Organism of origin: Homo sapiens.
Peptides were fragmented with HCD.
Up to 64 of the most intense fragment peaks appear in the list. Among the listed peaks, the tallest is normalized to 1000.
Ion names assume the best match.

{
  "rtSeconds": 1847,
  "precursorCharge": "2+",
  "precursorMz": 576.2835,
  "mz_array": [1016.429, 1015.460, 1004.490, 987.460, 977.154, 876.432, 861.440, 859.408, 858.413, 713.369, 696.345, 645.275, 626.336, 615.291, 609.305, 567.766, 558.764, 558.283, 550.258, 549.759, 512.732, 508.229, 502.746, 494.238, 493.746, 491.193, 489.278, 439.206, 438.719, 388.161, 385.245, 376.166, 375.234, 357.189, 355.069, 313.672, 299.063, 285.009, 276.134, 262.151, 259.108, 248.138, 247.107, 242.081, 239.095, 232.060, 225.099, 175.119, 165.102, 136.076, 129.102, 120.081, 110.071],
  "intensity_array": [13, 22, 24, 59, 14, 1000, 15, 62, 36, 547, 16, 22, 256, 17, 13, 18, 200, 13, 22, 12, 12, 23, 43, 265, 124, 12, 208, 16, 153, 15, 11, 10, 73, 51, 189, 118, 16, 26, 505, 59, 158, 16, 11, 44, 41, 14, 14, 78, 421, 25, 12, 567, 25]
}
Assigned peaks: immonium H 110.071, immonium F 120.081, immonium Y 136.076, y1 175.119, internal-SH 225.099, a2 248.138, b2-NH3 259.108, y2 262.151, b2 276.134, y5 2+ 313.672, y6 2+ 357.189, y3 375.234, internal-YSH 388.161, y7 2+ 438.719, y4 489.278, y8-H2O 2+ 493.746, y8-NH3 2+ 494.238, y8 2+ 502.746, p-NH3 2+ 567.766, y5-NH3 609.305, y5 626.336, b5-H2O 645.275, y6-NH3 696.345, y6 713.369, y7-NH3 859.408, y7 876.432, y8-NH3 987.460, y8 1004.490
Best match: FQYSHNLSR - 99%
Chemical formula: C51H74N16O15
Calculated mass: 1150.5520 Da
Precursor mass error: +0.4 ppm
Explained intensity: 79%
Backbone bonds with an ion: 8 of 8